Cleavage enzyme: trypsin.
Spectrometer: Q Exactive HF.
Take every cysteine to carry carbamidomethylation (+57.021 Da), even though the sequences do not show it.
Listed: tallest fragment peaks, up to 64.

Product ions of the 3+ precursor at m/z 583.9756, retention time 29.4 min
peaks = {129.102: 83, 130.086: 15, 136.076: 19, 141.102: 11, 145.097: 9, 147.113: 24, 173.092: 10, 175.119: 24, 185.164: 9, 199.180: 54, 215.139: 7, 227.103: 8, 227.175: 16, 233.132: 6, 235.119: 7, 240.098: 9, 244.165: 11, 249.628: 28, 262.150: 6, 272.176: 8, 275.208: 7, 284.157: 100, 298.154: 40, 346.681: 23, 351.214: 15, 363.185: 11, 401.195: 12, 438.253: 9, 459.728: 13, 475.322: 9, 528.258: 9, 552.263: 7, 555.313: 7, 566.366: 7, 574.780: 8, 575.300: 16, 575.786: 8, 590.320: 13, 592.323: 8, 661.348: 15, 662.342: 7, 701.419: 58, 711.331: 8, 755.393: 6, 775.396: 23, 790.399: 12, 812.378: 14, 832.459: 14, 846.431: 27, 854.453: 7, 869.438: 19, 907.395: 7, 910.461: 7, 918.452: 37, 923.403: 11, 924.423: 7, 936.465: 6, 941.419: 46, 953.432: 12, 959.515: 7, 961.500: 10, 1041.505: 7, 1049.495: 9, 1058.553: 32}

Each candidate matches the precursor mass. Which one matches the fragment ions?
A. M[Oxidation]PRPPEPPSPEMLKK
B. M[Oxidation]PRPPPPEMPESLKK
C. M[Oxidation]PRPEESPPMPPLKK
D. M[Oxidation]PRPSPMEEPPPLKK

M[Oxidation]PRPPPPEMPESLKK, option B. The counts of b and y ions that match are 8 for A, 15 for B, 4 for C and 4 for D.

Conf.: highly likely, 90%
Fragment annotation:
  147.113 y1
  275.208 y2
  475.322 y4
  701.419 y6
  351.214 y6^2
  832.459 y7
  961.500 y8
  1058.553 y9
  401.195 b3
  249.628 b4^2
  298.154 b5^2
  346.681 b6^2
  918.452 b8
  459.728 b8^2
  1049.495 b9
  129.102 y1-18
  130.086 y1-17
  854.453 b8-64
  555.313 internal PESLK